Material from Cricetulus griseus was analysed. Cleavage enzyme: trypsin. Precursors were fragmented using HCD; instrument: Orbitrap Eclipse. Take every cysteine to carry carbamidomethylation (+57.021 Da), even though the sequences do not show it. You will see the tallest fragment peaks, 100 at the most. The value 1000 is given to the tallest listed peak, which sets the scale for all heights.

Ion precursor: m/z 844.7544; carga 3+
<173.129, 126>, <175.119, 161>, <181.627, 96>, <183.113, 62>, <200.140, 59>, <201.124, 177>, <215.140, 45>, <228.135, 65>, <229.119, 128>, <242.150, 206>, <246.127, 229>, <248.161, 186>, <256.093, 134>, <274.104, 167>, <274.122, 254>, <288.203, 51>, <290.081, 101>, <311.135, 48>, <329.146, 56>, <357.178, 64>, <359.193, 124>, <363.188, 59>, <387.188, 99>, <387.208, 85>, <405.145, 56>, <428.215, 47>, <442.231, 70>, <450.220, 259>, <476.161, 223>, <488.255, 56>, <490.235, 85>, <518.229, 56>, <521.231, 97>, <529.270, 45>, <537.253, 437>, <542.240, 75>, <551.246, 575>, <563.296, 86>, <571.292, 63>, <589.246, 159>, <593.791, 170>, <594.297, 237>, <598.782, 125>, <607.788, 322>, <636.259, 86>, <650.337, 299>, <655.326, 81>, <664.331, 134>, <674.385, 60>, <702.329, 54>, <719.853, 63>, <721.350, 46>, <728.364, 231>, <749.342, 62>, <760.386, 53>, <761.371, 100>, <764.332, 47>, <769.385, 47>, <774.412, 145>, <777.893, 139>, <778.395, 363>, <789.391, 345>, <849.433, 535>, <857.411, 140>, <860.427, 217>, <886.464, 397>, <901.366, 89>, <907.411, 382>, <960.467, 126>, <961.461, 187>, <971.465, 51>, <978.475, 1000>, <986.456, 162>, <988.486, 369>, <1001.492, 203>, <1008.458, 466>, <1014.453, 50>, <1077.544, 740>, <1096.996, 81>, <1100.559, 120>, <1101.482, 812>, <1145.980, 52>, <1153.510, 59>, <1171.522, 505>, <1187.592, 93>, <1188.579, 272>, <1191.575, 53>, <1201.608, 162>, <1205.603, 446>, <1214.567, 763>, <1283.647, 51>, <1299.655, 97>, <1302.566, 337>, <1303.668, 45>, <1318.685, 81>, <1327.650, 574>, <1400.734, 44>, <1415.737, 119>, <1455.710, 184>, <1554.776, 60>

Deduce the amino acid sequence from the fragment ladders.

The 3+ precursor at m/z 844.7544 corresponds to a neutral mass of 2531.241 Da.

Reading from the C-terminal end, the y series starts at water plus a proton (19.018):
y2 248.161: +229.143 = a gap that may be K + T (this step gives no order)
y3 363.188: +115.027 = D
y4 450.220: +87.032 = S
y5 537.253: +87.033 = S
y6 650.337: +113.084 = L/I
y7 778.395: +128.058 = Q
y8 849.433: +71.038 = A
y9 978.475: +129.042 = E
y10 1077.544: +99.069 = V
y11 1205.603: +128.059 = Q
y12 1318.685: +113.082 = L/I
What remains between the final y ion and the whole peptide (MH+)? 1213.56 = a gap, not read here

b series, read from the N-terminus, starting from a proton (1.007):
b2 201.124: +200.117 = a gap that may be L/I + S, or T + V (this step gives no order)
b(n) 728.364: +527.240 = a gap, not read here
b(n) 857.411: +129.047 = E
b(n) 986.456: +129.045 = E
b(n) 1101.482: +115.026 = D
b(n) 1214.567: +113.085 = L/I
b(n) 1327.650: +113.083 = L/I
b(n) 1455.710: +128.060 = Q
b(n) 1554.776: +99.066 = V

Combined: <gap 200.117><gap 527.240>EEDLLQVEAQLSSD<gap 229.143>. These steps give only the mass of each gap. Read L as L or I.

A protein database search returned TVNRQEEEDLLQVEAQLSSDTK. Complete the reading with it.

Gap 200.117 -> TV (200.116)
Gap 527.240 -> NRQE (527.245)
Gap 229.143 -> TK (229.143)
The whole peptide comes to 2531.235 Da, against 2531.241 measured.

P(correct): 99%
Assigned peaks: 173.129 (a2) | 183.113 (b2-H2O) | 200.140 (QV-CO internal) | 201.124 (b2) | 228.135 (QV internal) | 229.119 (DL internal) | 242.150 (LQ internal) | 248.161 (y2) | 311.135 (EAQ-H2O internal) | 329.146 (EAQ internal) | 357.178 (QVE internal) | 363.188 (y3) | 428.215 (QVEA internal) | 442.231 (EAQL internal) | 450.220 (y4) | 537.253 (y5) | 542.240 (b9-H2O^2) | 551.246 (b9^2) | 594.297 (y11-H2O^2) | 598.782 (b10-H2O^2) | 607.788 (b10^2) | 650.337 (y6) | 655.326 (b11-H2O^2) | 664.331 (b11^2) | 728.364 (b6) | 760.386 (y7-H2O) | 761.371 (y7-NH3) | 769.385 (b13-NH3^2) | 777.893 (b13^2) | 778.395 (y7) | 849.433 (y8) | 857.411 (b7) | 960.467 (y9-H2O) | 978.475 (y9) | 986.456 (b8) | 1077.544 (y10) | 1101.482 (b9) | 1187.592 (y11-H2O) | 1188.579 (y11-NH3) | 1205.603 (y11) | 1214.567 (b10) | 1299.655 (a11) | 1318.685 (y12) | 1327.650 (b11) | 1455.710 (b12) | 1554.776 (b13)
Probable second peptide in the scan: GTDIMYTGTIDCWR/2 at m/z 844.88, with 175.119 (y1) | 274.104 (b3) | 387.188 (b4) | 518.229 (b5) | 521.231 (y3) | 636.259 (y4) | 749.342 (y5) | 907.411 (y7) | 1008.458 (y8) | 1171.522 (y9) | 1302.566 (y10)